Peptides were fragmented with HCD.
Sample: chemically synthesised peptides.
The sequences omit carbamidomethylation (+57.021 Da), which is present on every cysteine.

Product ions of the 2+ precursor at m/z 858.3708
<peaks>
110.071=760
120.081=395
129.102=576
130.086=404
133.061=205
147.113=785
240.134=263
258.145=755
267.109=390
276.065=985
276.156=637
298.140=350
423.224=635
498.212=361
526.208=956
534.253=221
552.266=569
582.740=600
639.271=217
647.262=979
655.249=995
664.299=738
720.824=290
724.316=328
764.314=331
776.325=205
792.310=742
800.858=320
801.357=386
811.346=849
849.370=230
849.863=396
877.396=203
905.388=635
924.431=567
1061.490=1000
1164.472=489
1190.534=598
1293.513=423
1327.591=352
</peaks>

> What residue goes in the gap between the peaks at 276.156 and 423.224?
Subtraction gives 147.068, which matches the residue mass of phenylalanine (F) (147.068).

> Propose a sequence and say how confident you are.
* DCIHEHLSGDEFEK [99%]

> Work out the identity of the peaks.
y9 1061.490; b5 655.249; b2 276.065; b11 2+ 647.262; b4 526.208; y7 811.346; y1 147.113; imm(H) 110.071; y2-H2O 258.145; b6 792.310; y11 2+ 664.299; y2 276.156; y3 423.224; b7 905.388; b10 2+ 582.740; y10 1190.534; y1-H2O 129.102; y4 552.266; y8 924.431; b10 1164.472; b11 1293.513; y1-NH3 130.086; precursor-NH3 2+ 849.863; imm(F) 120.081; internal HE 267.109; y13 2+ iso1 801.357; a4 498.212; y11 1327.591; a6 764.314; y6 724.316; y13 2+ 800.858; precursor-H2O 2+ 849.370; y4-H2O 534.253; a7 877.396

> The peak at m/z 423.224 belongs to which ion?
mz=423.224; ion=y3; description=the last 3 residues (FEK), charge 1+

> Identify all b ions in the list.
b2, b4, b5, b6, b7, b10 and b11.

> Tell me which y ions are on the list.
y1, y2, y3, y4, y6, y7, y8, y9, y10, y11 and y13.